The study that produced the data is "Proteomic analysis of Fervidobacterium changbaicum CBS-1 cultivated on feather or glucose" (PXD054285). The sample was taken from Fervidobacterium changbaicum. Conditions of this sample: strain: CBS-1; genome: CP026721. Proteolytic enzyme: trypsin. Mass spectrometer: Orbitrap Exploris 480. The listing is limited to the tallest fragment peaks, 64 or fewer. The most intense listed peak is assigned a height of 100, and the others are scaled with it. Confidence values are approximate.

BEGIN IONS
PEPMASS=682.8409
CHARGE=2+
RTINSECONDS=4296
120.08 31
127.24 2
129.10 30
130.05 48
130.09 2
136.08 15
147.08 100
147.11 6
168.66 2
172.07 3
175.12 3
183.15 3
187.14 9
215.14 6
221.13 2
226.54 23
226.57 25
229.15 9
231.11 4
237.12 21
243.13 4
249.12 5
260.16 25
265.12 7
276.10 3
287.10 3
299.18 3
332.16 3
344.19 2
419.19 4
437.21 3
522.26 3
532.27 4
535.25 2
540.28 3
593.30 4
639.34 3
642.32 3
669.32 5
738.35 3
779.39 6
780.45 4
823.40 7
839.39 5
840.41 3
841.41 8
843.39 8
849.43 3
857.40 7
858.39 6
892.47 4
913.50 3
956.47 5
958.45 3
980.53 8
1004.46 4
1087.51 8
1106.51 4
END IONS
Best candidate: TYKFESTFTLQ [confident]
Modified residues: none; Theoretical neutral mass: 1363.6660 Da; Precursor error: +0.9 ppm; Bond coverage: 7 of 10; Measured neutral mass: 1363.667 Da; Specificity: one end was not made by the enzyme; Order taken from the database: T1-Y2, K3-F4, S6-T7
Matched peaks:
- 120.08: imm. F
- 130.05: y_1-NH3
- 136.08: imm. Y
- 147.08: y_1
- 187.14: int(TL-CO)
- 215.14: int(TL)
- 221.13: int(TF-CO)
- 237.12: a_2
- 243.13: y_2-NH3
- 249.12: int(TF)
- 260.16: y_2
- 265.12: b_2
- 540.28: b_4
- 669.32: b_5
- 738.35: b_6-H2O
- 839.39: b_7-H2O
- 857.40: b_7
- 1004.46: b_8
- 1087.51: b_9-H2O